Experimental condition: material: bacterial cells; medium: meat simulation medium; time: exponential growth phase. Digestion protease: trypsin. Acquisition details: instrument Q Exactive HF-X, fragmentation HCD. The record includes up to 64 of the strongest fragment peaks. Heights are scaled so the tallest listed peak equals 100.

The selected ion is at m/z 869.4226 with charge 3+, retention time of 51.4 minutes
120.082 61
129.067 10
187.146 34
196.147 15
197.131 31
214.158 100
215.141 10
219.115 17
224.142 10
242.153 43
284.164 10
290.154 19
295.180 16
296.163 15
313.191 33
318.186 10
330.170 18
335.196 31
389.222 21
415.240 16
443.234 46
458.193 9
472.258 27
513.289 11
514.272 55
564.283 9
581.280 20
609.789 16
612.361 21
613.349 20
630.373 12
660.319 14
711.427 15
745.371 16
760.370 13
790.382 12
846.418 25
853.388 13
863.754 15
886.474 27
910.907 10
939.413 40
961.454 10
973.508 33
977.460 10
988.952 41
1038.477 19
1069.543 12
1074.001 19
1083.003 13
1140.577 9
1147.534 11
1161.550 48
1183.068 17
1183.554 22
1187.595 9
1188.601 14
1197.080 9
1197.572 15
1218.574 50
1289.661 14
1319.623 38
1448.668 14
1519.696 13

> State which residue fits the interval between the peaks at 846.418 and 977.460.
gap=131.042; residue=methionine (M); residue mass=131.040

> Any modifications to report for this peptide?
No modifications to list.

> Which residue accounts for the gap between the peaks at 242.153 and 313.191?
For a gap of 71.038, the match is alanine (A), with residue mass 71.037.

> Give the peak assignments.
335.196 [y3 +STK], 472.258 [y4 +H], 745.371 [y6 +SW], 846.418 [y7 +T], 977.460 [y8 +M], 1161.550 [y10 +PS], 581.280 [y10²⁺], 1218.574 [y11 +G], 609.789 [y11²⁺], 1319.623 [y12 +T], 660.319 [y12²⁺], 1448.668 [y13 +E], 1519.696 [y14 +A], 853.388 [y16²⁺ +GE], 910.907 [y17²⁺ +D], 939.413 [y18²⁺ +G], 988.952 [y19²⁺ +V], 1038.477 [y20²⁺ +V], 1074.001 [y21²⁺ +A], 1147.534 [y22²⁺ +F], 1183.068 [y23²⁺ +A], 242.153 [b2 +QI], 313.191 [b3 +A], 630.373 [b6 +FAV], 224.142 [b2-H2O], 295.180 [b3-H2O], 296.163 [b3-NH3], 443.234 [b4-NH3], 513.289 [b5-H2O], 514.272 [b5-NH3], 612.361 [b6-H2O], 613.349 [b6-NH3], 711.427 [b7-H2O], 1069.543 [b11-H2O], 1140.577 [b12-H2O], 214.158 [a2], 863.754 [p-NH3³⁺], 219.115 [internal AF], 290.154 [internal AFA], 318.186 [internal FAV], 389.222 [internal AFAV], 120.082 [immonium F]

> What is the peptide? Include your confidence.
QIAFAVVGDGEAETGPSMTSWHSTK - very strong

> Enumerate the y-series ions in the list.
y3, y4, y6, y7, y8, y10, y11, y12, y13, y14, y16, y17, y18, y19, y20, y21, y22 and y23.

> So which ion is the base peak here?
The signal at m/z 214.158 is annotated a2: the first 2 residues (QI), charge 1+, minus CO.